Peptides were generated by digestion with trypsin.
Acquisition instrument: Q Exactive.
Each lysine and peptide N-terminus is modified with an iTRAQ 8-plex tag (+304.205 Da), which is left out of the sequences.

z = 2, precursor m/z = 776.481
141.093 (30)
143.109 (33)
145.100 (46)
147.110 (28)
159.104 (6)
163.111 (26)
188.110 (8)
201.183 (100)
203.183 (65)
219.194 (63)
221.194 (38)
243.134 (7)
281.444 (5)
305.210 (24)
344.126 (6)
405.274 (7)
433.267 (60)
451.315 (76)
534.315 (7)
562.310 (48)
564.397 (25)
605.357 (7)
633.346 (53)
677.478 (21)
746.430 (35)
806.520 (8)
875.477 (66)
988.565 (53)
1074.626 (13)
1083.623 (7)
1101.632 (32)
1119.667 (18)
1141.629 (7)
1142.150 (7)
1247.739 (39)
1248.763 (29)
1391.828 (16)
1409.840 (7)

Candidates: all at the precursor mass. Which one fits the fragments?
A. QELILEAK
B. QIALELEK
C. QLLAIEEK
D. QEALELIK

The peptide is QEALELIK (D). Matches among the b and y ions: 4 for A, 3 for B, 3 for C and 11 for D.

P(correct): 0.99
Annotation:
mz,ion
243.134,int(LE)
305.210,cleaved tag
405.274,a1
433.267,b1
451.315,y1
534.315,a2
562.310,b2
564.397,y2
605.357,a3
633.346,b3
677.478,y3
746.430,b4
806.520,y4
875.477,b5
988.565,b6
1083.623,b7-18
1101.632,b7